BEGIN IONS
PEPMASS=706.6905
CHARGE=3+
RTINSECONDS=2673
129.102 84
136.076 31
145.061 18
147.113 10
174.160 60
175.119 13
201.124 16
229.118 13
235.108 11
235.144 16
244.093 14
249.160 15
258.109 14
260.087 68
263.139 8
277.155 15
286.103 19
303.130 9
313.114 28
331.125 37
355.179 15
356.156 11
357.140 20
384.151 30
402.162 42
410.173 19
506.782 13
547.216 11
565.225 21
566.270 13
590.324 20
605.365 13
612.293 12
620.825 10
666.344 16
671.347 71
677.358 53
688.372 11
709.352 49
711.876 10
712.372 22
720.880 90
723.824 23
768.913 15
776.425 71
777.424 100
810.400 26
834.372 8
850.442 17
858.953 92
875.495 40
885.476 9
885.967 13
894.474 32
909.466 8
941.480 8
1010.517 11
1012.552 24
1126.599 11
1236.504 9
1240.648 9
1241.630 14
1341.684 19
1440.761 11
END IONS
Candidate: SGDAAYIVTNNHVVSGSSAIR
Estimated probability: 99%
Formula: C89H144N28O32
Calculated mass: 2117.0501 Da
Bonds covered: 15 of 20
Protein match: Peptidase Do (degP, A0A0G9GNN1)
Location: 131-151
Order not fixed by the main ion series: S1-G2, G16-I20
Fragment matches:
175.119	y1
590.324	y6
677.358	y7
776.425	y8
875.495	y9
1012.552	y10
506.782	y10(2+)
1126.599	y11
1240.648	y12
620.825	y12(2+)
1341.684	y13
671.347	y13(2+)
1440.761	y14
720.880	y14(2+)
777.424	y15(2+)
858.953	y16(2+)
894.474	y17(2+)
145.061	b2
260.087	b3
331.125	b4
402.162	b5
565.225	b6
711.876	y14-H2O(2+)
712.372	y14-NH3(2+)
768.913	y15-NH3(2+)
850.442	y16-NH3(2+)
885.476	y17-H2O(2+)
885.967	y17-NH3(2+)
313.114	b4-H2O
384.151	b5-H2O
547.216	b6-H2O
303.130	a4
201.124	internal VT
235.108	internal AY
244.093	internal GDA
249.160	internal YI-CO
258.109	internal DAA
277.155	internal YI
136.076	immonium Y

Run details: Digested with trypsin. Spectra were acquired on Q Exactive HF.